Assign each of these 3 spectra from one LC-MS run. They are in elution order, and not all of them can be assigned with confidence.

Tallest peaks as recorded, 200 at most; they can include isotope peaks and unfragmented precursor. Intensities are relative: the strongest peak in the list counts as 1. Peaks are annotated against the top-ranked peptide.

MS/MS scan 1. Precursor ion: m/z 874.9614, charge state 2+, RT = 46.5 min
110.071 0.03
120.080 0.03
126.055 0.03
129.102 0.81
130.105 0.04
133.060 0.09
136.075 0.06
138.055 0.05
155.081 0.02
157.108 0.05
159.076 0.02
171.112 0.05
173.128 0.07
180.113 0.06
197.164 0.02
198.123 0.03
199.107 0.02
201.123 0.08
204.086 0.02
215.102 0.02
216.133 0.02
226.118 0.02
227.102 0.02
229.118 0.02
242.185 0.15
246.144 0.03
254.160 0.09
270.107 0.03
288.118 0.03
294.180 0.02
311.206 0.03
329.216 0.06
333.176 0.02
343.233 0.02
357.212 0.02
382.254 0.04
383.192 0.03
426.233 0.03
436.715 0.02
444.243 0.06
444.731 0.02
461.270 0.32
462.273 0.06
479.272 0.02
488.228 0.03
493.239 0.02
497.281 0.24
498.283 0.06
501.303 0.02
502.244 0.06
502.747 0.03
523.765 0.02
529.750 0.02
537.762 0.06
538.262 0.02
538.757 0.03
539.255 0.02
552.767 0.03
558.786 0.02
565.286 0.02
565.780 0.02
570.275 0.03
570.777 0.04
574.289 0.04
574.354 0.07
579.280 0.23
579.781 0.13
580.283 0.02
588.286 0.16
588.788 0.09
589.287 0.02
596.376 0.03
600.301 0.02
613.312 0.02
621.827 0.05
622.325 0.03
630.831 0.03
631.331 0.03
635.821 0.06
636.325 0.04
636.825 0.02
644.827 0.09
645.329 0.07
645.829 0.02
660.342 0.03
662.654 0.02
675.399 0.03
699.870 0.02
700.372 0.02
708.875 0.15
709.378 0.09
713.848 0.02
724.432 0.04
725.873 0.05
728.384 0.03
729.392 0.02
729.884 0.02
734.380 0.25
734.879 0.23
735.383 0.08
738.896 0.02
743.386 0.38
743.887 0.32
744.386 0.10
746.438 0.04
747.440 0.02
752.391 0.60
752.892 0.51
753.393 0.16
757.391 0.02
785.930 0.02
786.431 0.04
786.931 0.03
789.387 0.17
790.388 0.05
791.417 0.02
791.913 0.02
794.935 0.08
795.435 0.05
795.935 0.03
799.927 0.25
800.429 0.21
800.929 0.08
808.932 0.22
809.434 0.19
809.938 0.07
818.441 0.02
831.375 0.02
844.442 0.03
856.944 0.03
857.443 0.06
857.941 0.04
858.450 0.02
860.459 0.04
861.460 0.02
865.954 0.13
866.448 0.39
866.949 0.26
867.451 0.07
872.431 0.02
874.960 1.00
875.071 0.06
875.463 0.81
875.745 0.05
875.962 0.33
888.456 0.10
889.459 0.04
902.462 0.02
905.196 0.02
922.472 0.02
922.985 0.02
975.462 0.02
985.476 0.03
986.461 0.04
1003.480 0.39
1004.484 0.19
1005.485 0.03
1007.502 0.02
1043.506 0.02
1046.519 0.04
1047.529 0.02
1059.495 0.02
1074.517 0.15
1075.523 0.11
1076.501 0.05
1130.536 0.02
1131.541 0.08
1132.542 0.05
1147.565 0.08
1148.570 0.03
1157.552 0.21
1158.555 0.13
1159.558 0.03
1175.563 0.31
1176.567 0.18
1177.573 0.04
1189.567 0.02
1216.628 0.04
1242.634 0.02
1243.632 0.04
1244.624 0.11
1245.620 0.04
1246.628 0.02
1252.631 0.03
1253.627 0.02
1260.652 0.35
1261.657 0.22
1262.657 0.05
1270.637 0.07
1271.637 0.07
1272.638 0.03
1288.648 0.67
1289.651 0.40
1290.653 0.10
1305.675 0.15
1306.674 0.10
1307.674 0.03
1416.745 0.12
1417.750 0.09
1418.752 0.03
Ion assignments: y1 = 133.060, y2 = 246.144, y3 = 333.176, y4 = 461.270, y5 = 574.354, y6 = 675.399, y7 = 746.438, y11 = 1252.631, b2 = 254.160, b3 = 382.254, b4 = 497.281, b5 = 660.342, b6 = 789.387, b7 = 888.456, b7(2+) = 444.731, b8 = 1003.480, b8(2+) = 502.244, b9 = 1074.517, b9(2+) = 537.762, b10 = 1175.563, b10(2+) = 588.286, b11 = 1288.648, b11(2+) = 644.827, b12 = 1416.745, b12(2+) = 708.875, b13(2+) = 752.391, b14(2+) = 808.932, y2-17 = 229.118, y4-17 = 444.243, y8-17 = 844.442, b4-18 = 479.272, b8-18 = 985.476, b8-17 = 986.461, b8-18(2+) = 493.239, b10-18 = 1157.552, b10-18(2+) = 579.280, b11-18 = 1270.637, b11-18(2+) = 635.821, b12-18(2+) = 699.870, b13-18(2+) = 743.386, b14-18(2+) = 799.927, a7 = 860.459, a9 = 1046.519, a10 = 1147.565, a11 = 1260.652, parent-18(2+) = 865.954, parent-17(2+) = 866.448, parent(2+) = 874.960, int(SL-28) = 173.128, int(KS-18) = 198.123, int(SL) = 201.123, int(VD) = 215.102, int(KS) = 216.133, int(LK) = 242.185, int(DAT-18) = 270.107, int(DAT) = 288.118, int(LKS-18) = 311.206, int(LKS) = 329.216, int(TLK) = 343.233, imm. Y = 136.075, y4+i = 462.273, b4+i = 498.283, b8(2+)+i = 502.747, b9(2+)+i = 538.262, b10-18(2+)+i = 579.781, b10-18(2+)+2i = 580.283, b10(2+)+i = 588.788, b10(2+)+2i = 589.287, b11-18(2+)+i = 636.325, b11-18(2+)+2i = 636.825, b11(2+)+i = 645.329, b11(2+)+2i = 645.829, b12-18(2+)+i = 700.372, b12(2+)+i = 709.378, b13-18(2+)+i = 743.887, b13-18(2+)+2i = 744.386, y7+i = 747.440, b13(2+)+i = 752.892, b13(2+)+2i = 753.393, b6+i = 790.388, b14-18(2+)+i = 800.429, b14-18(2+)+2i = 800.929, b14(2+)+i = 809.434, b14(2+)+2i = 809.938, a7+i = 861.460, parent-17(2+)+i = 866.949, parent-17(2+)+2i = 867.451, parent(2+)+i = 875.463, parent(2+)+2i = 875.962, b7+i = 889.459, b8+i = 1004.484, b8+2i = 1005.485, a9+i = 1047.529, b9+i = 1075.523, a10+i = 1148.570, b10-18+i = 1158.555, b10-18+2i = 1159.558, b10+i = 1176.567, b10+2i = 1177.573, y11+i = 1253.627, a11+i = 1261.657, a11+2i = 1262.657, b11-18+i = 1271.637, b11-18+2i = 1272.638, b11+i = 1289.651, b11+2i = 1290.653, b12+i = 1417.750, b12+2i = 1418.752
Sequences that fit:
1. RPKDYEVDATLKSLN (confidence 0.99)
Cleavages seen: 13 of 14; Source protein: Collagen alpha-2(I) chain (COL1A2, P08123); Position in protein: 1129-1143; Protein's organism: Homo sapiens

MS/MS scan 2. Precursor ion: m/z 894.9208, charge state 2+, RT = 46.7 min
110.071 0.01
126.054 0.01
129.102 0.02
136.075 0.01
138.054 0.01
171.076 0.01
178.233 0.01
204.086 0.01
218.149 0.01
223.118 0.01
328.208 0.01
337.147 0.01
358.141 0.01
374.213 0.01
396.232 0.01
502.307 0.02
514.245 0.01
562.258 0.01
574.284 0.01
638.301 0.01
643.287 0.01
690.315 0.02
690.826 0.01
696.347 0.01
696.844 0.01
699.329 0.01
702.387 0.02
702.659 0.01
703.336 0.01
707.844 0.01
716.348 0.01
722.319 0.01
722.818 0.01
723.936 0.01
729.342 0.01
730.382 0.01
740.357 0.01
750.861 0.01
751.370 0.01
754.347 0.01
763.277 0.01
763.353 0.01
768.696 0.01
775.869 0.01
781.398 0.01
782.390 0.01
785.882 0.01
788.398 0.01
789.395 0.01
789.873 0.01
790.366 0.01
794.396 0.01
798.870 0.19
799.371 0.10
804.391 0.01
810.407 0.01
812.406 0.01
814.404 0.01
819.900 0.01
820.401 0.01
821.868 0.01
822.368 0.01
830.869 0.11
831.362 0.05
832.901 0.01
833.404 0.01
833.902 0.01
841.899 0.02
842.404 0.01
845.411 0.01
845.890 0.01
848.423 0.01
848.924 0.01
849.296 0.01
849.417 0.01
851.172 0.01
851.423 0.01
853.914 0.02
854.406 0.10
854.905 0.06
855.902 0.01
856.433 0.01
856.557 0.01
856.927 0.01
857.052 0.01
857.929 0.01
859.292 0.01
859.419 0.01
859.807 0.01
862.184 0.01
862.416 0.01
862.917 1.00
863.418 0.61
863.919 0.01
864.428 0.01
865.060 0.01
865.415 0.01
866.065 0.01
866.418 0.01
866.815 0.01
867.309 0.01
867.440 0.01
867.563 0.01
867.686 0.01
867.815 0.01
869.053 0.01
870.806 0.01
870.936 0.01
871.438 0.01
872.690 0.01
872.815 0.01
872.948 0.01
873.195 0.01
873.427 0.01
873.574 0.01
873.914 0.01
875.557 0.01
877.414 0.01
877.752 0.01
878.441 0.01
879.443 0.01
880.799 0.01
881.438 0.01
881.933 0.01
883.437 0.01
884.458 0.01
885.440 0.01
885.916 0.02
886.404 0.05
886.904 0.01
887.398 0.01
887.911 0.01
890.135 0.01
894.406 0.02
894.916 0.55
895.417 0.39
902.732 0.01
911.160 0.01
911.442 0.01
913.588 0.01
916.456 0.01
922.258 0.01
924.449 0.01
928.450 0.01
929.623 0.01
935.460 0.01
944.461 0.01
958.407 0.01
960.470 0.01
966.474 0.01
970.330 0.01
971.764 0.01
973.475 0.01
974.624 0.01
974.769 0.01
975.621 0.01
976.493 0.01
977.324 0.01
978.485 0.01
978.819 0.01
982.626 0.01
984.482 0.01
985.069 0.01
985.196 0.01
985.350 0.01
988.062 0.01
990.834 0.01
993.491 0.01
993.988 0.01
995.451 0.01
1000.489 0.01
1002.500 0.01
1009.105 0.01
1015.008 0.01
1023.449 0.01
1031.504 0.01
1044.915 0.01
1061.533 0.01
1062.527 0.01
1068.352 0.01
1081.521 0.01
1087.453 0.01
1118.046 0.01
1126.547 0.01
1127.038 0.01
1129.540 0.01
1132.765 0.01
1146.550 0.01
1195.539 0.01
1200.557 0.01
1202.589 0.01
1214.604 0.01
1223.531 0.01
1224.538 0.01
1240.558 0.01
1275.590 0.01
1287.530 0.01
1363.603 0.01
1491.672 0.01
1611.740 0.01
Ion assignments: y2 = 218.149, y4 = 502.307, y6 = 702.387, y8 = 960.470, y9 = 1146.550, y10 = 1275.590, y10(2+) = 638.301, y11(2+) = 716.348, y12(2+) = 789.873, b3 = 358.141, b4 = 514.245, b5 = 643.287, b7 = 958.407, b8 = 1087.453, b10 = 1287.530, b11(2+) = 722.319, b13(2+) = 821.868, y1-18 = 129.102, y7-17 = 814.404, y9-17 = 1129.540, y11-17(2+) = 707.844, b7-64 = 894.406, b8-64 = 1023.449, b10-64 = 1223.531, parent-64(2+) = 862.917, parent-18(2+) = 885.916, parent-17(2+) = 886.404, parent(2+) = 894.916, b11(2+)+i = 722.818, b13(2+)+i = 822.368, parent-64(2+)+i = 863.418, parent-64(2+)+2i = 863.919, parent-64(2+)+3i = 864.428, parent-17(2+)+i = 886.904, parent-17(2+)+2i = 887.398, parent(2+)+i = 895.417, b10-64+i = 1224.538
Sequences that fit:
1. [-17.0265]-QVM[+15.9949]REWEEAERQAK (confidence 0.60)

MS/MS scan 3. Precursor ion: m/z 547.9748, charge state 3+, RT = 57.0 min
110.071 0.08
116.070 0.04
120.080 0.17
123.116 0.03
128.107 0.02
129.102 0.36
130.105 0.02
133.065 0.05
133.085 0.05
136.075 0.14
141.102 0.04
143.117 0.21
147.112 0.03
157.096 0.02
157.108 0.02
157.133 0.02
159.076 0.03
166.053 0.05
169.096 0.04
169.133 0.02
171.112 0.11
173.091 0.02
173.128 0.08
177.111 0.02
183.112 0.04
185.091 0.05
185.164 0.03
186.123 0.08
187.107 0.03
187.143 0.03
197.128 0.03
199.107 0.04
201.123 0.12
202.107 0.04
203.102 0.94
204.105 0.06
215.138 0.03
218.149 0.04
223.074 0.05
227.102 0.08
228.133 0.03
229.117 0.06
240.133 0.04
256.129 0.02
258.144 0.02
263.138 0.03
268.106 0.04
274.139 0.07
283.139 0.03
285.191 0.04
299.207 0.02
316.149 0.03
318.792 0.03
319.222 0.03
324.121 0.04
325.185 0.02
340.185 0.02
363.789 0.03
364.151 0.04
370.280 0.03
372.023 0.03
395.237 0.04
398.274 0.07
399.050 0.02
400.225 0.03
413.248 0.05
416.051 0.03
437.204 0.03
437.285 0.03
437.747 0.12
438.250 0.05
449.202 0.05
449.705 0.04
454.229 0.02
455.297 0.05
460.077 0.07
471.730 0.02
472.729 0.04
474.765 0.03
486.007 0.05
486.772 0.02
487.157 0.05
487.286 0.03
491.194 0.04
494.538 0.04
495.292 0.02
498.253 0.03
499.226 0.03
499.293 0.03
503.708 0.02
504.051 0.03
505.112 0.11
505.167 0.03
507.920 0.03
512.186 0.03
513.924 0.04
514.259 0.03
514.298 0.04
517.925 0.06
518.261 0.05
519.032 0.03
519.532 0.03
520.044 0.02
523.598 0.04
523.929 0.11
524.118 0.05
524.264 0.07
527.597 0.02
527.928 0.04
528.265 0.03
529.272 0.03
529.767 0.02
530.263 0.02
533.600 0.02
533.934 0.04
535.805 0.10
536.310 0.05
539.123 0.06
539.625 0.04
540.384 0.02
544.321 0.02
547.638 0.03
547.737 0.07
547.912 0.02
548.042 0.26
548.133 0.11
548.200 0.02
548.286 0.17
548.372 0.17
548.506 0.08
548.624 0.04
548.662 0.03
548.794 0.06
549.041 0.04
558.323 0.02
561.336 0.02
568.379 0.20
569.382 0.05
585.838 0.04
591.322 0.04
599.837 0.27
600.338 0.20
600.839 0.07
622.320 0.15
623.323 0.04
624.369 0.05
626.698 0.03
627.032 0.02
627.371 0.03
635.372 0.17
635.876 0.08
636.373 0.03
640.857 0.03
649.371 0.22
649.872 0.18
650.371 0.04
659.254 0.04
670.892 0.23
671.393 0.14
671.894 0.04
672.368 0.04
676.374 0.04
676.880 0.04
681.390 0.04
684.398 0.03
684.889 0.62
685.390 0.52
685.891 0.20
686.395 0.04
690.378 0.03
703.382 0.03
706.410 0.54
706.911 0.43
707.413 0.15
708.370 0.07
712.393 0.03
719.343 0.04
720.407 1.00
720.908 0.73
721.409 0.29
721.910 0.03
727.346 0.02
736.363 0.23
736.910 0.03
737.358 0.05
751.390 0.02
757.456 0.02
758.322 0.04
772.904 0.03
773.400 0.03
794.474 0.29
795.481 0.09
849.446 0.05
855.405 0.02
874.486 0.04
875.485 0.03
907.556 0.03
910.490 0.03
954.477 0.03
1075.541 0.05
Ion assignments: y2 = 203.102, y3 = 274.139, b7 = 874.486, b7(2+) = 437.747, b9(2+) = 535.805, b10(2+) = 599.837, b11(2+) = 649.371, b12(2+) = 684.889, b13(2+) = 720.407, y2-18 = 185.091, y3-18 = 256.129, y8-17 = 751.390, b10-17(2+) = 591.322, b11-17(2+) = 640.857, b12-17(2+) = 676.374, int(AAP) = 240.133, int(PVQ) = 325.185, int(PVQVA) = 495.292, imm. Y = 136.075, y2+i = 204.105, b7(2+)+i = 438.250, b9(2+)+i = 536.310, b10(2+)+i = 600.338, b10(2+)+2i = 600.839, b11(2+)+i = 649.872, b11(2+)+2i = 650.371, b12-17(2+)+i = 676.880, b12(2+)+i = 685.390, b12(2+)+2i = 685.891, b12(2+)+3i = 686.395, b13(2+)+i = 720.908, b13(2+)+2i = 721.409, b13(2+)+3i = 721.910, b7+i = 875.485
Sequences that fit:
1. RGIYLRDPVQVAAPS (confidence 0.90)
Cleavages seen: 6 of 14; Source protein: Tripeptidyl-peptidase 2 (TPP2, P29144); Position in protein: 531-545; Protein's organism: Homo sapiens
Probably mixed in: VEGIYKVEIDTKSY (3+, m/z 548.62): b2 = 229.117, y4 = 498.253, b6 = 690.378, y7 = 855.405, y8 = 954.477

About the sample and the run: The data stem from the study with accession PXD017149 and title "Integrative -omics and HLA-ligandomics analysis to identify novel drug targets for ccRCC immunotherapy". The analysed material came from Homo sapiens. Recorded for this sample: material: tumor tissue; clinical group: clear cell renal cell carcinoma; extract: HLA class II peptides (Tü39 and L243 immunoprecipitation). Digestion: none; peptides measured without protease treatment. Data were collected with HCD fragmentation on LTQ Orbitrap.